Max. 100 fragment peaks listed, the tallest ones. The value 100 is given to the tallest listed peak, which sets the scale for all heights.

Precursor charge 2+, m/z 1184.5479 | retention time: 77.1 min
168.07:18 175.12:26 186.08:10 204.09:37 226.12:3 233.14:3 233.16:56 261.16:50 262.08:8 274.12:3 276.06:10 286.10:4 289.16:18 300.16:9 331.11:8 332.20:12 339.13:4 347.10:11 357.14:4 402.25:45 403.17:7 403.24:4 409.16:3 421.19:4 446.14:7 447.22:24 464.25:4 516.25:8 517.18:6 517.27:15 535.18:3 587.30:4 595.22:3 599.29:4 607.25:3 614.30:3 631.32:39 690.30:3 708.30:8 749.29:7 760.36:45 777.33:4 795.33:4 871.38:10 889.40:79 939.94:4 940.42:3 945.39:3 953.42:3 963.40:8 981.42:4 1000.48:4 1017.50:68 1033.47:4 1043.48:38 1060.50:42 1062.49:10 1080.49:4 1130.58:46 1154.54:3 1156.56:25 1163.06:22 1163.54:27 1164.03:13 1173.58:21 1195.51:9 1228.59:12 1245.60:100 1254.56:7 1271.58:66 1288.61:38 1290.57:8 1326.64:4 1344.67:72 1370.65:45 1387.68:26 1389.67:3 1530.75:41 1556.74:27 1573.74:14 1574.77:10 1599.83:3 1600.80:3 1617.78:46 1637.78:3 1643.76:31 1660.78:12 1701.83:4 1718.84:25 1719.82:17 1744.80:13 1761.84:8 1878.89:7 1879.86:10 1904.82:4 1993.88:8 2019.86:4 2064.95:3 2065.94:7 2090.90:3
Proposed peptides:
  FLADC[+57.0215]TSWVDIK[+43.0058]EENDLNR: 0.90
PTMs: carbamidomethylation on C5 and carbamylation on K12; Calculated mass: 2367.0801 Da; Precursor mass error: +0.5 ppm; Bonds covered: 17 of 18; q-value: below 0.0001; Protein: Uncharacterized protein (DPMN_145644, A0A9D4J1D9); Observed mass: 2367.081 Da; Residues the ladder does not order: F1-L2
Explained peaks: y1 at 175.12, a2 at 233.16, b2 at 261.16, internal C[+57.0215]T at 262.08, internal SW at 274.12, internal DC[+57.0215] at 276.06, y2 at 289.16, internal LAD at 300.16, b3 at 332.20, internal ADC[+57.0215] at 347.10, y3 at 402.25, b4 at 447.22, y4 at 517.27, y9++ at 587.30, b5 at 607.25, y5-NH3 at 614.30, y5 at 631.32, b6-H2O at 690.30, b6 at 708.30, y6 at 760.36, b7-H2O at 777.33, b7 at 795.33, y7-H2O at 871.38, y7 at 889.40, b8-H2O at 963.40, b8 at 981.42, y8-NH3 at 1043.48, y8 at 1060.50, b9 at 1080.49, y9-NH3 at 1156.56, y9 at 1173.58, b10 at 1195.51, y10-NH3 at 1271.58, y10 at 1288.61, b11-H2O at 1290.57, y11-NH3 at 1370.65, y11 at 1387.68, y12-NH3 at 1556.74, y13-NH3 at 1643.76, y13 at 1660.78, y14-NH3 at 1744.80, y14 at 1761.84, y15-NH3 at 1904.82, y16-NH3 at 2019.86, y17-NH3 at 2090.90

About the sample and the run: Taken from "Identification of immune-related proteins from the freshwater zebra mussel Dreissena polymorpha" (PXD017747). Organism(s): Dreissena polymorpha. The digesting enzyme was trypsin. Measured on Q Exactive HF.